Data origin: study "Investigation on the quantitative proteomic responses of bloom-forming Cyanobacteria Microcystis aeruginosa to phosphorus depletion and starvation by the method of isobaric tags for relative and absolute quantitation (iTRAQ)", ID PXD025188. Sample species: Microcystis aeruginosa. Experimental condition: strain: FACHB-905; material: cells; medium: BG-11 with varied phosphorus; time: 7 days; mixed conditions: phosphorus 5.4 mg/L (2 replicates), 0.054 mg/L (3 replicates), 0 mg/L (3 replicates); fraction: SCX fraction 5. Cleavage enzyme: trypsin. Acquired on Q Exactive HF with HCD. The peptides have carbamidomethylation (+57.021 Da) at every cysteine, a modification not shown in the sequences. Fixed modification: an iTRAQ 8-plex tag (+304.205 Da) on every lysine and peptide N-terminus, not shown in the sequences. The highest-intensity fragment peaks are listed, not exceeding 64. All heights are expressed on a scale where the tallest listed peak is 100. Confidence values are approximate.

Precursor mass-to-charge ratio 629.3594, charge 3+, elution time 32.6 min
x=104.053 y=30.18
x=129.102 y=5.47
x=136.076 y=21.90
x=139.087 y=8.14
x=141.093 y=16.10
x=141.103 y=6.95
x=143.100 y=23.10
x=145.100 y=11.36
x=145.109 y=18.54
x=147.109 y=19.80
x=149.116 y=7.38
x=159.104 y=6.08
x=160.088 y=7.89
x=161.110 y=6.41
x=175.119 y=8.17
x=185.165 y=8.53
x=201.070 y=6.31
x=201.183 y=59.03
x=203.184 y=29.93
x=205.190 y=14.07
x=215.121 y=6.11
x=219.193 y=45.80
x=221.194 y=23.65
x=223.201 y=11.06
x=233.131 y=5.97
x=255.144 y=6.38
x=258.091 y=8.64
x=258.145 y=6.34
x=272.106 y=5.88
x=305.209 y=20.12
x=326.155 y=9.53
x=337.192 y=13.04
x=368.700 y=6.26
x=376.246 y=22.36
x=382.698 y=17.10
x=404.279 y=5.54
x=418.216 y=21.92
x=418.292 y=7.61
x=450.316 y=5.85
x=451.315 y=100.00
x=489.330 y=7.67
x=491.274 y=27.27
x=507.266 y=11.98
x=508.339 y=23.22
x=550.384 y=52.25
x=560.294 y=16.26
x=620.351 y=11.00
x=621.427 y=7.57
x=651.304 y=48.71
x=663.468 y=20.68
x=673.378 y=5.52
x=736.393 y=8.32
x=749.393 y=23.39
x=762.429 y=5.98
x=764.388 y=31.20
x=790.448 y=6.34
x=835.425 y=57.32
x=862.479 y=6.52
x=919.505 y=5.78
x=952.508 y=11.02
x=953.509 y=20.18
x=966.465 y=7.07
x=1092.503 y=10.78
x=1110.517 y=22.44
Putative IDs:
1. ADCIAMSGLLVK - 99%
Elemental formula: C68[13C]14H144N20[15N]2O23S2
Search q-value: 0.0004
Protein match: Methionine synthase (metH, B0JFV5)
Protein's organism: Microcystis aeruginosa
Order not shown by the fragments: S7-G8
Ion assignments:
| m/z | ion |
|---|---|
| 451.315 | y1 |
| 550.384 | y2 |
| 663.468 | y3 |
| 376.246 | b1 |
| 491.274 | b2 |
| 651.304 | b3 |
| 764.388 | b4 |
| 835.425 | b5 |
| 966.465 | b6 |
| 1110.517 | b8 |
| 1092.503 | b8-18 |
| 736.393 | a4 |
| 258.145 | int. SGL |
| 104.053 | imm M |
| 305.209 | tag ion |